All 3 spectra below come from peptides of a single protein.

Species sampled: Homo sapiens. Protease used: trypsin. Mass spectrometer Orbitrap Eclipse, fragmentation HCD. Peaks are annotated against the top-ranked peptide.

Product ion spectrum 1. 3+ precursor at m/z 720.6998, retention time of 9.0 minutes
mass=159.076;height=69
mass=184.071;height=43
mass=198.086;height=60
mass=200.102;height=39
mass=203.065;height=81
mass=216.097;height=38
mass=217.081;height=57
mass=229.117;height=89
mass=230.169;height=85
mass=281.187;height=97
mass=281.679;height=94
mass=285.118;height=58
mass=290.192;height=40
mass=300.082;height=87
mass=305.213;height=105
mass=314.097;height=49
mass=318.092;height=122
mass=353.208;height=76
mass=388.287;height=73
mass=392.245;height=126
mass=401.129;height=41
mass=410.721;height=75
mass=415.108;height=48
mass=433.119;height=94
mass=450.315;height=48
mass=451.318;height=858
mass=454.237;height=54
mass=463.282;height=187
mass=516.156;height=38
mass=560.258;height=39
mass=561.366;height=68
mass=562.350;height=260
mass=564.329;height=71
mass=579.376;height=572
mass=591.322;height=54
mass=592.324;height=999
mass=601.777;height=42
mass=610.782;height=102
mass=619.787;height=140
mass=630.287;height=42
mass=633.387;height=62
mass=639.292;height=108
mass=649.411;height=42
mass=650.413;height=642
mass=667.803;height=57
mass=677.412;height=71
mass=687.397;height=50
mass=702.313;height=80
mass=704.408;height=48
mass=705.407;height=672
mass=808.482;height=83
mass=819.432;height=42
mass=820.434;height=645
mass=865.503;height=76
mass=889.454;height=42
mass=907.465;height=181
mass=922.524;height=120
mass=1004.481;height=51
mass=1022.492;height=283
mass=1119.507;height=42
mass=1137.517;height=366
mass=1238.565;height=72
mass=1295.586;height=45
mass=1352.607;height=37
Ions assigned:
m/z 451.318: y1 +K[TMTpro]
m/z 579.376: y2 +Q
m/z 290.192: y2++
m/z 650.413: y3 +A
m/z 808.482: y5 +SA
m/z 865.503: y6 +G
m/z 922.524: y7 +G
m/z 392.245: b1 +[TMTpro]-S
m/z 463.282: b2 +A
m/z 592.324: b3 +E
m/z 705.407: b4 +I
m/z 820.434: b5 +D
m/z 907.465: b6 +S
m/z 1022.492: b7 +D
m/z 1137.517: b8 +D
m/z 1238.565: b9 +T
m/z 1295.586: b10 +G
m/z 1352.607: b11 +G
m/z 561.366: y2-H2O
m/z 562.350: y2-NH3
m/z 281.679: y2-NH3++
m/z 633.387: y3-NH3
m/z 687.397: b4-H2O
m/z 889.454: b6-H2O
m/z 1004.481: b7-H2O
m/z 1119.507: b8-H2O
m/z 564.329: a3
m/z 677.412: a4
m/z 159.076: internal-TG
m/z 198.086: internal-TGG-H2O
m/z 200.102: internal-AQ
m/z 203.065: internal-DS
m/z 216.097: internal-TGG
m/z 217.081: internal-DT
m/z 229.117: internal-ID
m/z 300.082: internal-DSD-H2O
m/z 318.092: internal-DSD
m/z 433.119: internal-DSDD
m/z 305.213: intact tag
Suggested sequence: [TMTpro]-SAEIDSDDTGGSAAQK[TMTpro], very strong, 99%

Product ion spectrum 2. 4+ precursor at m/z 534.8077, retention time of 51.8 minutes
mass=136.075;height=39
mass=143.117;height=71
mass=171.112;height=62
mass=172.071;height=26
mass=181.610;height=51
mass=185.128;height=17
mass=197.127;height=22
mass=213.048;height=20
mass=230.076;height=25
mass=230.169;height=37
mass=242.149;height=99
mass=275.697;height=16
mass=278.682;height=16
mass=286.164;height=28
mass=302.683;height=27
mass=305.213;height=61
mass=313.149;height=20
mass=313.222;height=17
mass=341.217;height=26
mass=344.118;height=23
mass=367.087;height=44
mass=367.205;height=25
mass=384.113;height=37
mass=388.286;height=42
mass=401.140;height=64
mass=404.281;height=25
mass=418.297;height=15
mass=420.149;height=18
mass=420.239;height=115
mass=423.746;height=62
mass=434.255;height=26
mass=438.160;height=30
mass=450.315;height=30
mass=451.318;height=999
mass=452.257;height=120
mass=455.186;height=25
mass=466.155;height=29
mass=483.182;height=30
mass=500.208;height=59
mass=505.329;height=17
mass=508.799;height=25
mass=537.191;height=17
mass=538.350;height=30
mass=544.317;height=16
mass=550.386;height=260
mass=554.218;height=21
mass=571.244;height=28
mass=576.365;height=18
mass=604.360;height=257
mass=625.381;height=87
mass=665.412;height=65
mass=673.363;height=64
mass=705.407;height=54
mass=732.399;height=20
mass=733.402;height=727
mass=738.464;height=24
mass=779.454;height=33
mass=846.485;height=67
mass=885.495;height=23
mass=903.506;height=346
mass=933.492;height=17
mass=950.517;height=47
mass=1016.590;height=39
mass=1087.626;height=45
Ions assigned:
m/z 451.318: y1 +K[TMTpro]
m/z 550.386: y2 +V
m/z 275.697: y2++
m/z 665.412: y3 +D
m/z 779.454: y4 +N
m/z 950.517: y6 +GN
m/z 420.239: b1 +[TMTpro]-D
m/z 604.360: b3 +LA
m/z 733.402: b4 +E
m/z 846.485: b5 +I
m/z 903.506: b6 +G
m/z 1016.590: b7 +I
m/z 1087.626: b8 +A
m/z 933.492: y6-NH3
m/z 885.495: b6-H2O
m/z 505.329: a2
m/z 576.365: a3
m/z 705.407: a4
m/z 143.117: internal-IG-CO
m/z 171.112: internal-IG
m/z 172.071: internal-GN
m/z 185.128: internal-LA
m/z 230.076: internal-ND
m/z 242.149: internal-GIA
m/z 341.217: internal-GIAV
m/z 344.118: internal-NND
m/z 401.140: internal-GNND
m/z 305.213: intact tag
Suggested sequence: [TMTpro]-DLAEIGIAVGNNDVK[TMTpro], very strong, 99%

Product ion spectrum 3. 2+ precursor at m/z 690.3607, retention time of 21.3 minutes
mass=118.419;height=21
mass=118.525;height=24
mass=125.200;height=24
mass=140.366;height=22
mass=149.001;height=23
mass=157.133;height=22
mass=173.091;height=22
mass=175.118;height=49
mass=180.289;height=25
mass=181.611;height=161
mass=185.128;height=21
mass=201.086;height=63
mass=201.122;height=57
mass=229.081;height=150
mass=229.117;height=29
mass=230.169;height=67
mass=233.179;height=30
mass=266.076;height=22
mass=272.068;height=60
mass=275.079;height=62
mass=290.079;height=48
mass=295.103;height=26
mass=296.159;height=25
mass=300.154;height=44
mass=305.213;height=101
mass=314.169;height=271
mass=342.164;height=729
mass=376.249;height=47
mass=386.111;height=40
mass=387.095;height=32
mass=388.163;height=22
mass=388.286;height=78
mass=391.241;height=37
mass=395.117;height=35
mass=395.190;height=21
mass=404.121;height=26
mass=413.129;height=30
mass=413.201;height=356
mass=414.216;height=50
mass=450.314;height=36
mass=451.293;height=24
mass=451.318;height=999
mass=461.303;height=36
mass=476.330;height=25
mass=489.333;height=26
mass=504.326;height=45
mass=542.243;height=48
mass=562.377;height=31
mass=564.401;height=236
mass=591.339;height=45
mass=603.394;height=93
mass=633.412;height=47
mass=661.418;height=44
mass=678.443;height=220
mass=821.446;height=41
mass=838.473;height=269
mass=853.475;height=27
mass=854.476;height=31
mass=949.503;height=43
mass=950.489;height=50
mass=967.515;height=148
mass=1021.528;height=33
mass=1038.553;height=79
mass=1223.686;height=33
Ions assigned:
m/z 451.318: y1 +K[TMTpro]
m/z 564.401: y2 +I
m/z 678.443: y3 +N
m/z 838.473: y4 +C[Carbamidomethyl]
m/z 967.515: y5 +E
m/z 1038.553: y6 +A
m/z 229.081: b2 +[Acetyl]-AD
m/z 342.164: b3 +L
m/z 413.201: b4 +A
m/z 542.243: b5 +E
m/z 661.418: y3-NH3
m/z 821.446: y4-NH3
m/z 949.503: y5-H2O
m/z 950.489: y5-NH3
m/z 1021.528: y6-NH3
m/z 395.190: b4-H2O
m/z 201.086: a2
m/z 314.169: a3
m/z 157.133: internal-LA-CO
m/z 185.128: internal-LA
m/z 201.122: internal-DL-CO
m/z 229.117: internal-DL
m/z 272.068: internal-EC[Carbamidomethyl]-H2O
m/z 275.079: internal-C[Carbamidomethyl]N
m/z 290.079: internal-EC[Carbamidomethyl]
m/z 300.154: internal-DLA
m/z 386.111: internal-EC[Carbamidomethyl]N-H2O
m/z 388.163: internal-C[Carbamidomethyl]NI
m/z 404.121: internal-EC[Carbamidomethyl]N
m/z 305.213: intact tag
Suggested sequence: [Acetyl]-ADLAEC[Carbamidomethyl]NIK[TMTpro], very strong, 99%

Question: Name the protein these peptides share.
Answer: Kinesin-1 heavy chain (KIF5B, P33176).

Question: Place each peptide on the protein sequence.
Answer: ADLAECNIK (2-10), DLAEIGIAVGNNDVK (561-575), SAEIDSDDTGGSAAQK (814-829).

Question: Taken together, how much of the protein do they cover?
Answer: Out of 963 residues, 40; that is 4%.